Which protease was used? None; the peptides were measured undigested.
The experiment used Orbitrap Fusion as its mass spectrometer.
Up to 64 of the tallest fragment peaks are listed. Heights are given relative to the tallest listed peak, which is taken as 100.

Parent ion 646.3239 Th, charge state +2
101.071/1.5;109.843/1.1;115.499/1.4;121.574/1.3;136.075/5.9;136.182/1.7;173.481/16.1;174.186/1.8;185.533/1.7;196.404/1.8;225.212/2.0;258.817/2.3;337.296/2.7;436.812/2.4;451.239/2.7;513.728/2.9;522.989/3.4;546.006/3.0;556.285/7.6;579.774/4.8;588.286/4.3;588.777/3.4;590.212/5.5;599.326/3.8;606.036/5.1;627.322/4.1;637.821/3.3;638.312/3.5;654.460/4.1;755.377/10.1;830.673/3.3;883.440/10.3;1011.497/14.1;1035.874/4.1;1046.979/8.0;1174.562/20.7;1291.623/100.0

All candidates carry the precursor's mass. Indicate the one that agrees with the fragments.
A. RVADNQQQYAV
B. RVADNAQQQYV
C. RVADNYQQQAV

Candidate B. Series b and y, matched ions: 2 for A, 6 for B and 2 for C.

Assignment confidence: 0.99
Ion assignments: [(101.071, "Q immonium"), (136.075, "Y immonium"), (556.285, "b5+"), (599.326, "a6+"), (627.322, "b6+"), (755.377, "b7+"), (883.440, "b8+"), (1011.497, "b9+"), (1174.562, "b10+")]